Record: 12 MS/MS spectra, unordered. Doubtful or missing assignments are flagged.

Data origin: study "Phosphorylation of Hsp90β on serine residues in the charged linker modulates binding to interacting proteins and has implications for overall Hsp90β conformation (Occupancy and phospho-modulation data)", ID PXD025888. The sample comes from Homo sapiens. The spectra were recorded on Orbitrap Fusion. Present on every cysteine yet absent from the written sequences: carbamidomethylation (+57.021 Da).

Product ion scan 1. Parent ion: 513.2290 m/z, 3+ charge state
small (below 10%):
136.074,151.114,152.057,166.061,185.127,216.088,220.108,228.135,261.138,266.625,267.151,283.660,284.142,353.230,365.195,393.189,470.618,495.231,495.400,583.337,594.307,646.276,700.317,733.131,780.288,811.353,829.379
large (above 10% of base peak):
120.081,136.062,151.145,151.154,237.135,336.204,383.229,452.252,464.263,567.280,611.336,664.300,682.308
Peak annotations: 185.127 (y1+), 383.229 (y3+), 780.288 (y6+), 237.135 (b2+), 336.204 (b3+), 464.263 (b4+), 611.336 (b5+), 452.252 (y4-H3PO4+), 567.280 (y5-H3PO4+), 284.142 (y5-H3PO4++), 682.308 (y6-H3PO4+), 829.379 (y7-H3PO4+), 594.307 (b5-NH3+), 583.337 (a5+), 228.135 (int. VQ), 365.195 (int. HVQ), 120.081 (imm. F)
Hits:
1. VHVQFFDDS[Phospho]PTR[Label:13C(6)15N(4)] (prob. 99%)
PTMs: phosphorylation on S9 and a heavy SILAC label on R12
Formula: C59[13C]6H95N14[15N]4O23P

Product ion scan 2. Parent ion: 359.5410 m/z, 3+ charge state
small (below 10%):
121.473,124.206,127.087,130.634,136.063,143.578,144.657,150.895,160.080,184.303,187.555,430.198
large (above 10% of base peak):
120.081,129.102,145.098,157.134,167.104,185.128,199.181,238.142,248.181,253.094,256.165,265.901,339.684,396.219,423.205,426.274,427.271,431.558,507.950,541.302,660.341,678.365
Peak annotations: 185.128 (y1+), 256.165 (y2+), 426.274 (y4+), 541.302 (y5+), 678.365 (y6+), 339.684 (y6++), 396.219 (y7++), 660.341 (y6-H2O+), 145.098 (a2+), 253.094 (int. HD), 423.205 (int. IHDG), 427.271 (y4+ iso1)
Hits:
1. TALIHDGLAR[Label:13C(6)15N(4)] (prob. 99%)
PTMs: a heavy SILAC label on R10
Formula: C40[13C]6H79N11[15N]4O14

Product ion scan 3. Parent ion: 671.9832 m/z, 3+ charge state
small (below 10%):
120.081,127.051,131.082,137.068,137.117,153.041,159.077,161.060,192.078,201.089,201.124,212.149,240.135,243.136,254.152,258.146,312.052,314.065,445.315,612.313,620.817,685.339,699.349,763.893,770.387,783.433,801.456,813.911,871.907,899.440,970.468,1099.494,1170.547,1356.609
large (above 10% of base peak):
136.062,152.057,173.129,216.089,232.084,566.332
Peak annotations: 212.149 (y2+), 445.315 (y4+), 612.313 (y5+), 699.349 (y6+), 770.387 (y7+), 899.440 (y8+), 970.468 (y9+), 1099.494 (y10+), 1170.547 (y11+), 1356.609 (y13+), 871.907 (y17++), 159.077 (b2+), 137.117 (y1-H2O+), 801.456 (y8-H3PO4+), 254.152 (b3-H2O+), 131.082 (a2+), 240.135 (int. SLG-H2O), 258.146 (int. SLG)
Hits:
1. ASLGSLEGEAEAEASS[Phospho]PK[Label:13C(6)15N(2)]GK[Label:13C(6)15N(2)] (prob. 95%)
PTMs: phosphorylation on S16, a heavy SILAC label on K18 and a heavy SILAC label on K20
Formula: C67[13C]12H133N18[15N]4O36P

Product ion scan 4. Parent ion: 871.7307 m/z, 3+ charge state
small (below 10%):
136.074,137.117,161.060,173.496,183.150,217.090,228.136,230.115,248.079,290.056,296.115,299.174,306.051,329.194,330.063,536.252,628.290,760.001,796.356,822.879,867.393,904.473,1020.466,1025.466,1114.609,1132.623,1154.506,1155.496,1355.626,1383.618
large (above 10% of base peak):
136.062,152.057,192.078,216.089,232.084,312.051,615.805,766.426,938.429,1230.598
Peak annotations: no ion series assigned
Hits: not identified

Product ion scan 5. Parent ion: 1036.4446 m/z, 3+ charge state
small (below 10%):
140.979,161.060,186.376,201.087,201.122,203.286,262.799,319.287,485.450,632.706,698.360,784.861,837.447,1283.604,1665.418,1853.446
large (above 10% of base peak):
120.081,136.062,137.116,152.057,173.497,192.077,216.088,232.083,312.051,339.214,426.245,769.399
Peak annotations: no ion series assigned
Hits: unidentified

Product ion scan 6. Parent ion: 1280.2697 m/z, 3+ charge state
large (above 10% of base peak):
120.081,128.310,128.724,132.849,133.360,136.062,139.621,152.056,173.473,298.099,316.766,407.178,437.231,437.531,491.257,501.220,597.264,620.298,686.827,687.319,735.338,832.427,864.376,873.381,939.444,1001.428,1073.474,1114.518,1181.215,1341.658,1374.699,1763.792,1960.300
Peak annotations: no ion series assigned
Hits: none found

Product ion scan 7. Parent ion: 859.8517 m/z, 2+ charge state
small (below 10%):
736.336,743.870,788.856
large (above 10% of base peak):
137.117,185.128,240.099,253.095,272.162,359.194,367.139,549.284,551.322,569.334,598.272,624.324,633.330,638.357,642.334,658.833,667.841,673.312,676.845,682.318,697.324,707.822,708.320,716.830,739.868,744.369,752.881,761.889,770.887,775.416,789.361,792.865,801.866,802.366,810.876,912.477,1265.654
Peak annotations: 185.128 (y1+), 272.162 (y2+), 359.194 (y3+), 569.334 (y5+), 736.336 (y6+), 598.272 (y10++), 682.318 (y12++), 551.322 (y5-H2O+), 638.357 (y6-H3PO4+), 775.416 (y7-H3PO4+), 912.477 (y8-H3PO4+), 549.284 (y10-H3PO4++), 1265.654 (y12-H3PO4+), 633.330 (y12-H3PO4++), 673.312 (y12-H2O++), 716.830 (y13-H3PO4++), 810.876 (precursor-H3PO4++)
Hits:
1. STS[Phospho]PAGQHHS[Phospho]PISSR[Label:13C(6)15N(4)] (prob. 65%)
2. S[Phospho]TSPAGQHHS[Phospho]PISSR[Label:13C(6)15N(4)] (prob. 25%)
The site of the modification is ambiguous.

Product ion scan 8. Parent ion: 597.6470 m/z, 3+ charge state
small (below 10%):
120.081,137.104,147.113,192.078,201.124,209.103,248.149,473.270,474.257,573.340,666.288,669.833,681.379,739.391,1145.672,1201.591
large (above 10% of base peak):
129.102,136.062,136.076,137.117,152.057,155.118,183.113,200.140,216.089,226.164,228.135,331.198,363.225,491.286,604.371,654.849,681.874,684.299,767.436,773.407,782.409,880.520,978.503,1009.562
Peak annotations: 226.164 (y2+), 363.225 (y3+), 491.286 (y4+), 604.371 (y5+), 767.436 (y6+), 880.520 (y7+), 1009.562 (y8+), 1145.672 (y9+), 573.340 (y9++), 681.379 (y11++), 782.409 (y13++), 228.135 (b2+), 137.117 (y1-H2O+), 473.270 (y4-H2O+), 474.257 (y4-NH3+), 773.407 (y13-H2O++), 200.140 (a2+), 183.113 (int. LS-H2O), 201.124 (int. LS), 209.103 (int. HA), 136.076 (imm. Y), 681.874 (y11++ iso1)
Hits:
1. NLSDSEK[Label:13C(6)15N(2)]ELYIQHAK[Label:13C(6)15N(2)] (prob. 99%)
PTMs: a heavy SILAC label on K7 and a heavy SILAC label on K15
Formula: C65[13C]12H123N17[15N]4O27

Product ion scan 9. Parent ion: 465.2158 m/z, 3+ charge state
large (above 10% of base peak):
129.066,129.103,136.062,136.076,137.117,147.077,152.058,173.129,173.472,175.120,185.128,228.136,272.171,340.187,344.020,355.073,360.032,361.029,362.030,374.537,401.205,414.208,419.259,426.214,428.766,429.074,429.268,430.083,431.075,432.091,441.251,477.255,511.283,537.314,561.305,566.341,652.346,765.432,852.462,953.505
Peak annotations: 185.128 (y1+), 401.205 (y3+), 537.314 (y4+), 652.346 (y5+), 765.432 (y6+), 852.462 (y7+), 953.505 (y8+), 477.255 (y8++), 561.305 (y10-H3PO4++), 147.077 (a2+)
Hits:
1. SSS[Phospho]VTSIDK[Label:13C(6)15N(2)]ESR[Label:13C(6)15N(4)] (prob. 75%)
2. SS[Phospho]SVTSIDK[Label:13C(6)15N(2)]ESR[Label:13C(6)15N(4)] (prob. 10%)
3. S[Phospho]SSVTSIDK[Label:13C(6)15N(2)]ESR[Label:13C(6)15N(4)] (prob. 10%)
The site of the modification is ambiguous.

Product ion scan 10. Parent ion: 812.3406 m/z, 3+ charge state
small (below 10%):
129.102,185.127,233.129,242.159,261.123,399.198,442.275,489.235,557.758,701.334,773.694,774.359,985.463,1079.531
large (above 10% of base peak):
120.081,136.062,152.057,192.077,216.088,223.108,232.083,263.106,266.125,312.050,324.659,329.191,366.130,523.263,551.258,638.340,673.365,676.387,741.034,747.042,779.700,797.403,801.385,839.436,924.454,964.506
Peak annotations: no ion series assigned
Hits: no peptide assigned

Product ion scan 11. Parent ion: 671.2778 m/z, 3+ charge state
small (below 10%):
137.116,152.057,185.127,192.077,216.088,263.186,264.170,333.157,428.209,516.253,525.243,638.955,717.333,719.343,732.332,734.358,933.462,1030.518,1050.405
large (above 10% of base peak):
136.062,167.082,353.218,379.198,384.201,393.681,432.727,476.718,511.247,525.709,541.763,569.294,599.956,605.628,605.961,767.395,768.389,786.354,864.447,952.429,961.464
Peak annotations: 185.127 (y1+), 353.218 (y3+), 569.294 (y5+), 767.395 (y7+), 384.201 (y7++), 864.447 (y8+), 432.727 (y8++), 264.170 (b2+), 379.198 (b3+), 516.253 (b4+), 717.333 (b7+), 933.462 (y9-H3PO4+), 1030.518 (y10-H3PO4+), 786.354 (b8-H3PO4+), 393.681 (b8-H3PO4++), 1050.405 (b10-H3PO4+), 525.709 (b10-H3PO4++), 768.389 (y7+ iso1)
Hits:
1. R[Label:13C(6)15N(4)]PDHSGGS[Phospho]PS[Phospho]PPTSEPAR[Label:13C(6)15N(4)] (prob. 98%)
PTMs: a heavy SILAC label on R1, phosphorylation on S8, phosphorylation on S10 and a heavy SILAC label on R18
Formula: C63[13C]12H120N18[15N]8O34P2

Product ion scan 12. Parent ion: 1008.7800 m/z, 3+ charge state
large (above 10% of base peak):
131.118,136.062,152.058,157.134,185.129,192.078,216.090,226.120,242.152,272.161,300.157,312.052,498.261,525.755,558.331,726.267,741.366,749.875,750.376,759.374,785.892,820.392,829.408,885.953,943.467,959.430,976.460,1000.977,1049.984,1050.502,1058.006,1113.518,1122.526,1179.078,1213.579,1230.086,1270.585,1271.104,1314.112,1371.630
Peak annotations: 272.161 (y2+), 498.261 (y4+), 759.374 (y6+), 1050.502 (y9+), 525.755 (y9++), 750.376 (y13++), 785.892 (y14++), 829.408 (y15++), 885.953 (y16++), 943.467 (y17++), 1000.977 (y18++), 1058.006 (y19++), 1122.526 (y20++), 1179.078 (y21++), 185.129 (b2+), 300.157 (b3+), 741.366 (y6-H2O+), 820.392 (y15-H2O++), 1113.518 (y20-H2O++), 1213.579 (y22-H3PO4++), 1270.585 (y23-H3PO4++), 1314.112 (y24-H3PO4++), 1371.630 (b26-H3PO4++), 157.134 (a2+), 226.120 (int. APG), 1271.104 (y23-H3PO4++ iso1)
Hits:
1. ALDSNS[Phospho]LENDDLSAPGR[Label:13C(6)15N(4)]EPGHFNPESR[Label:13C(6)15N(4)] (prob. 90%)
2. ALDS[Phospho]NSLENDDLSAPGR[Label:13C(6)15N(4)]EPGHFNPESR[Label:13C(6)15N(4)] (prob. 5%)
The site of the modification is ambiguous.
PTMs: phosphorylation on S6, a heavy SILAC label on R17 and a heavy SILAC label on R27
Formula: C109[13C]12H187N30[15N]8O50P